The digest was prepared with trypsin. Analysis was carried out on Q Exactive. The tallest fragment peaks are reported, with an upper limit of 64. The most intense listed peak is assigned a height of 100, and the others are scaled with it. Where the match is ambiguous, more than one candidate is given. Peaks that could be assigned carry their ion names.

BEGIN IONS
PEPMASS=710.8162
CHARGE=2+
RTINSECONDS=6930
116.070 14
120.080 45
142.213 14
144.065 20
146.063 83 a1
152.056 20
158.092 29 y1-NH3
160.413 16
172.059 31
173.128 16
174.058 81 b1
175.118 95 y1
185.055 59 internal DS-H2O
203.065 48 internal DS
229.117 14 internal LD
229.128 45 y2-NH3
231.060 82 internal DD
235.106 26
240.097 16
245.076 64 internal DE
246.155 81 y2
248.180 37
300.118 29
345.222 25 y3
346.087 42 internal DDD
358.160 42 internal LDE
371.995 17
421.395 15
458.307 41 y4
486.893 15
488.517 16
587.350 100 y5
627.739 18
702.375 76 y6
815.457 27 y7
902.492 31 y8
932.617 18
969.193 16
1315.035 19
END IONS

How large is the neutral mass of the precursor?
Neutral mass = 2 × (m/z − 1.00728) = 1419.618 Da.

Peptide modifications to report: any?
Yes, this peptide carries acetylation on the N-terminus.

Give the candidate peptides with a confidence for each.
[Acetyl]-MDDDSLDELVAR
Assignment confidence: high
Next best: none